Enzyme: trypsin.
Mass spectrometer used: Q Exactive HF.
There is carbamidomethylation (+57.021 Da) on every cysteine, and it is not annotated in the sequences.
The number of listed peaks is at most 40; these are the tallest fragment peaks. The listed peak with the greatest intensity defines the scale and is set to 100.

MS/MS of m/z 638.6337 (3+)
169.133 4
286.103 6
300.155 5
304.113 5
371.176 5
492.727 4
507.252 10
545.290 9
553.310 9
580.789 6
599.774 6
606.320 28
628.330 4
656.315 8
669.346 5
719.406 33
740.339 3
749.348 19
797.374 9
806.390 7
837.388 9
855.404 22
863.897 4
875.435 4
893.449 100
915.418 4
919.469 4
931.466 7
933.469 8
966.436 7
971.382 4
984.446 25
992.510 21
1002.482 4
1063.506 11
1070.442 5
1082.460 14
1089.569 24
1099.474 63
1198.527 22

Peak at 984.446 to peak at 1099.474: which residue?
The match is aspartate (D): gap 115.028, residue mass 115.027.

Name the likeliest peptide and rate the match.
STDLGELVDEGEDNRHK, 99%

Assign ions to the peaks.
y5 at 669.346 | y7 at 855.404 | y8 at 984.446 | y8++ at 492.727 | y9 at 1099.474 | y10++ at 599.774 | y11++ at 656.315 | y13++ at 749.348 | b3 at 304.113 | y7-H2O at 837.388 | y8-H2O at 966.436 | y13-H2O++ at 740.339 | y14-NH3++ at 797.374 | b3-H2O at 286.103 | internal LGE at 300.155

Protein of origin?
UspA domain-containing protein (PPAR00522_LOCUS14004, A0A7S0VC41, Polytomella parva), residues 48 to 64.

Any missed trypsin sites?
1 skipped, after R15.

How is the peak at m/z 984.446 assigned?
The peak at m/z 984.446 comes from y8, that is, the last 8 residues (EGEDNRHK), charge 1+.